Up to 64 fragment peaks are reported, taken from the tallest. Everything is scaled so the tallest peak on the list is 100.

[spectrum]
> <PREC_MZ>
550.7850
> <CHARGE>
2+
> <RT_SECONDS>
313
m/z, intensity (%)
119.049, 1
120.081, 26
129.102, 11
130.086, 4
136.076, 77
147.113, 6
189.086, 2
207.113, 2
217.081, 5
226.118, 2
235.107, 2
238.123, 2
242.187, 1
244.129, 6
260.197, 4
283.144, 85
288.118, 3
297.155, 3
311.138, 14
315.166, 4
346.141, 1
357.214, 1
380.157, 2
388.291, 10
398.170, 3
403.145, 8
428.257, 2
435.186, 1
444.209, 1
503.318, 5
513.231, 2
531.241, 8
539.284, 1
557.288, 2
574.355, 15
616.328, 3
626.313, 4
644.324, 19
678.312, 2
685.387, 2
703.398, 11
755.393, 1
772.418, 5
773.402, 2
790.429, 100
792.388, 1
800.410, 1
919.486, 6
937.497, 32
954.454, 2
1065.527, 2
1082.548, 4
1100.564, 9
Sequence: YFSEADKIK 0.99
Modifications: none
Mass error: +0.4 ppm
Matched intensity: 88%
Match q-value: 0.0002
Neutral mass: 1099.555 Da
Order taken from the database: none
Peaks accounted for: 120.081 imm F | 129.102 y1-H2O | 130.086 y1-NH3 | 136.076 imm Y | 147.113 y1 | 189.086 int SE-CO | 207.113 int FS-CO | 217.081 int SE | 235.107 int FS | 242.187 y2-H2O | 244.129 int DK | 260.197 y2 | 283.144 a2 | 288.118 int SEA | 311.138 b2 | 315.166 int ADK | 357.214 int DKI | 380.157 b3-H2O | 388.291 y3 | 398.170 b3 | 403.145 int SEAD | 435.186 int FSEA | 444.209 int EADK | 503.318 y4 | 574.355 y5 | 685.387 y6-H2O | 703.398 y6 | 772.418 y7-H2O | 773.402 y7-NH3 | 790.429 y7 | 919.486 y8-H2O | 937.497 y8 | 954.454 b8 | 1100.564 precursor

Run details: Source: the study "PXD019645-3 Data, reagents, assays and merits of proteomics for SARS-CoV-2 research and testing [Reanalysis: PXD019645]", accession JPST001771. Sample conditions: material: cells. Proteolysis was carried out with trypsin. Acquisition was done on Orbitrap Fusion Lumos.